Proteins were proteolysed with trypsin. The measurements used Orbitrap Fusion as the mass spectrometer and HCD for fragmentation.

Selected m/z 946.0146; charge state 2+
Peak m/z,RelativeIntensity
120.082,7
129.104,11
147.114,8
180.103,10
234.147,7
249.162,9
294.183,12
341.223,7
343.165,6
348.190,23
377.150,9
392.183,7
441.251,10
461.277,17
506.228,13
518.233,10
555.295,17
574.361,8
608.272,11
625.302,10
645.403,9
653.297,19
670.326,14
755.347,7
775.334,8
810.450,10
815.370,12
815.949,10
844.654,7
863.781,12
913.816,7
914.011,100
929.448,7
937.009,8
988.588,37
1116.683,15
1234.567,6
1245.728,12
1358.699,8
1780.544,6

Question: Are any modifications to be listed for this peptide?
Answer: Reportable modification: yes; oxidation on M2.

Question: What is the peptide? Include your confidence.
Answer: LM[Oxidation]EQQEKPFVAILGGSK (0.99)

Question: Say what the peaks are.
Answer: 147.114 y1; 234.147 y2; 348.190 y4; 461.277 y5; 574.361 y6; 645.403 y7; 988.588 y10; 1116.683 y11; 1245.728 y12; 815.949 y15(2+); 518.233 b4; 775.334 b6; 129.104 y1-18; 914.011 parent-64(2+); 937.009 parent-18(2+); 341.223 ILGG internal; 120.082 imm F

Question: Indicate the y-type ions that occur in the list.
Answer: y1, y2, y4, y5, y6, y7, y10, y11, y12 and y15.